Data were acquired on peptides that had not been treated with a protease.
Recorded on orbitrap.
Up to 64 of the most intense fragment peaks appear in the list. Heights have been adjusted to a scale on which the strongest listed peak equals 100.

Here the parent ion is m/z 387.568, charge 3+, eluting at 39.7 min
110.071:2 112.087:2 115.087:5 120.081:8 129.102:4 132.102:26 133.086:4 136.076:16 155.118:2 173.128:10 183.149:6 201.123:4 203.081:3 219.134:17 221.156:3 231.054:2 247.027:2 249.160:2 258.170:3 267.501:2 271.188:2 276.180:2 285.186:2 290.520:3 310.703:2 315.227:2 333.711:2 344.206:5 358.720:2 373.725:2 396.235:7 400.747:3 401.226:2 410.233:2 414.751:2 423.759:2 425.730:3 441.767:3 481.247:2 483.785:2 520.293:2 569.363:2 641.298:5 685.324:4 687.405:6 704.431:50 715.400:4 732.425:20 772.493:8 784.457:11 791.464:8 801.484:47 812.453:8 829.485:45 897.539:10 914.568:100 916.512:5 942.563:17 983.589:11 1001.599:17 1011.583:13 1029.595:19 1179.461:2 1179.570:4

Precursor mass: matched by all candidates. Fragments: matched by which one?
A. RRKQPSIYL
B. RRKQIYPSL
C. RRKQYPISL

Choose C, RRKQYPISL. The matched b and y ions number 6 for A, 7 for B and 9 for C.

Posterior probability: 99%
Assignments:
914.568: a_7
704.431: a_5
801.484: a_6
829.485: b_6
132.102: y_1
732.425: b_5
1029.595: b_8
219.134: y_2
942.563: b_7
1001.599: a_8
136.076: Y immonium
1011.583: b_8-H2O
812.453: b_6-NH3
715.400: b_5-NH3
201.123: y_2-H2O
221.156: b_3(2+)
285.186: b_4(2+)
276.180: b_4-H2O(2+)
112.087: R-NH3 immonium
569.363: b_4